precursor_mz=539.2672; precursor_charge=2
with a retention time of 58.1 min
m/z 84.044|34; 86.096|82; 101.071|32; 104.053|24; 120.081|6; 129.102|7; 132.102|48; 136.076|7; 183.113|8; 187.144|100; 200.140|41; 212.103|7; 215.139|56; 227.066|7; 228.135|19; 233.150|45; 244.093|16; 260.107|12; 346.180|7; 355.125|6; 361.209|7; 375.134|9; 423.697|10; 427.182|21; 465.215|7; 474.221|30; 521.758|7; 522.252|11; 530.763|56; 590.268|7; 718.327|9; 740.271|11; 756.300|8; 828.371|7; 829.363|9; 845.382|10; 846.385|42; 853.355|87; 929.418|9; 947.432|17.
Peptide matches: {"TLMQDQQTL": "secure, 99%"}
PTMs: none
Elemental formula: C44H76N12O17S
Calculated monoisotopic mass: 1076.5172 Da
Precursor mass error: +2.4 ppm
Share of listed intensity explained: 51%
Bond coverage: 5 of 8
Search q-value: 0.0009
Source protein: Pericentriolar material 1 protein (PCM1, Q15154)
Location: 1019-1027
Order not shown by the fragments: T1-L2, Q4-Q6
Annotation: 187.144 -> a2; 86.096 -> Imm-L/I; 215.139 -> b2; 132.102 -> y1; 233.150 -> y2; 84.044 -> Imm-Q-NH3; 101.071 -> Imm-Q; 104.053 -> Imm-M; 244.093 -> QD internal; 260.107 -> MQ internal; 845.382 -> b7; 375.134 -> MQD internal; 346.180 -> b3; 361.209 -> y3

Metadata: The sample was taken from Homo sapiens. Sample conditions: run type: fraction series; strain: SK-N-MC expressing HLA-A*02:01; material: cells; health: Ewing sarcoma; treatment: interferon gamma; dose: 100 IU/mL; time: 24 h; extract: HLA class I peptides (bb7.2 immunoprecipitation); fraction: 5. The analysis was done without digesting the sample with a protease. Which instrument and fragmentation? Orbitrap Fusion and HCD.